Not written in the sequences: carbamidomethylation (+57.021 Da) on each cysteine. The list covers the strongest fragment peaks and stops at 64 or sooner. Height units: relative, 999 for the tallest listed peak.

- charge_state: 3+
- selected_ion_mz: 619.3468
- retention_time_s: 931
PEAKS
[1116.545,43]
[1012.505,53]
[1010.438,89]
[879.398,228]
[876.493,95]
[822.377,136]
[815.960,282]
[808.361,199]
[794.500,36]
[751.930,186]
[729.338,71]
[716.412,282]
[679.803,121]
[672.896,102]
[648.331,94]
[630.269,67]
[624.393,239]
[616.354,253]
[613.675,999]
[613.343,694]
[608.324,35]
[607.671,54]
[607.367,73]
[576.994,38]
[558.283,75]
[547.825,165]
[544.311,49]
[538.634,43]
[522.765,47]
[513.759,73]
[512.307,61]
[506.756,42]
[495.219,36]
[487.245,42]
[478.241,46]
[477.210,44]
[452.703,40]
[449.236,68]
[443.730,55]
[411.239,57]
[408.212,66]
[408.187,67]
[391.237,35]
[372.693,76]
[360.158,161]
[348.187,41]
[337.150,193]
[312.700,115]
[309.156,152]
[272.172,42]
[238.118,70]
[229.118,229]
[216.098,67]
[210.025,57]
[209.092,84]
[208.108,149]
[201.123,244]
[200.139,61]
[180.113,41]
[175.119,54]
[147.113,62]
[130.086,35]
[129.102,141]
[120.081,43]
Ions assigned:
  175.119 y1
  201.123 internal SL
  208.108 b2-H2O
  209.092 b2-NH3
  272.172 y2
  312.700 y5++
  337.150 b4-NH3
  372.693 b8-H2O++
  408.187 b5-NH3
  408.212 b9-H2O++
  443.730 b10-H2O++
  487.245 b11-H2O++
  495.219 b6-NH3
  512.307 y10++
  522.765 b12-H2O++
  544.311 y17+++
  547.825 y11++
  558.283 b13-H2O++
  607.367 y5-NH3
  613.343 parent-H2O+++
  613.675 parent-NH3+++
  616.354 y12++
  624.393 y5
  672.896 y13++
  716.412 y14++
  751.930 y15++
  794.500 y7
  815.960 y17++
  1116.545 b13-NH3
Match: QPGAASLHAASAAVPVRPR
P(correct): 99%
Molecular formula: C80H134N28O23 | Theoretical neutral mass: 1855.0177 Da | Cleavages seen: 11 of 18 | Protein: Cyclin-I2 (CCNI2, Q6ZMN8) | Residues: 61-79 | Species: Homo sapiens | Observed mass: 1855.019 Da

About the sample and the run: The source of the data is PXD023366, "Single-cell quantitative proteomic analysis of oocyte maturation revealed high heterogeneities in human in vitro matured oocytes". This sample is of Homo sapiens origin. Experimental condition: material: oocyte (single cell); time: germinal vesicle stage; treatment: none (immature). The digestion used trypsin. Spectra were recorded on Q Exactive HF using HCD fragmentation.